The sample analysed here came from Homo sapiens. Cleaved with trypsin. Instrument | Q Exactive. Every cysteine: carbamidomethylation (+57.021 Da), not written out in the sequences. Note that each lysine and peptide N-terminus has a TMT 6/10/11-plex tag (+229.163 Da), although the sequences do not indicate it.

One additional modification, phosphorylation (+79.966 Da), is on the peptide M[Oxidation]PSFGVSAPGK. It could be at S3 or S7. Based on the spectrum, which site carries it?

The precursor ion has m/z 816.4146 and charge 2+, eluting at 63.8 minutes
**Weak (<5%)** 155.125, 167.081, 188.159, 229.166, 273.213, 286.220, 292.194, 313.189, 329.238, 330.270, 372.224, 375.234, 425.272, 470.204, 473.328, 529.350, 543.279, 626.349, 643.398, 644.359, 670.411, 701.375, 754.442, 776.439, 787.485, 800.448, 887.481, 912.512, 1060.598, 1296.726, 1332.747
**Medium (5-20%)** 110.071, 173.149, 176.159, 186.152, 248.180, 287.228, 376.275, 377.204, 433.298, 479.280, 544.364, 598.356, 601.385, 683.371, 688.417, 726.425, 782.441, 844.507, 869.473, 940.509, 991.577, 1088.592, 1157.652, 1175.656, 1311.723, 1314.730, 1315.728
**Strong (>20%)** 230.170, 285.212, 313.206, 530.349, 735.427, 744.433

Compatible with y5 at 688.417, y7 at 844.507 and y8 at 991.577: S3. Not compatible: S7. site: S3 | peptide: M[Oxidation]PS[Phospho]FGVSAPGK.

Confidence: very high
Labelled peaks: 230.170 cleaved tag, 530.349 y3, 601.385 y4, 376.275 y1, 377.204 b1, 688.417 y5, 1157.652 y10-H3PO4, 844.507 y7, 991.577 y8, 433.298 y2, 1060.598 y9-H3PO4, 787.485 y6, 543.279 b3-H3PO4, 670.411 y5-H2O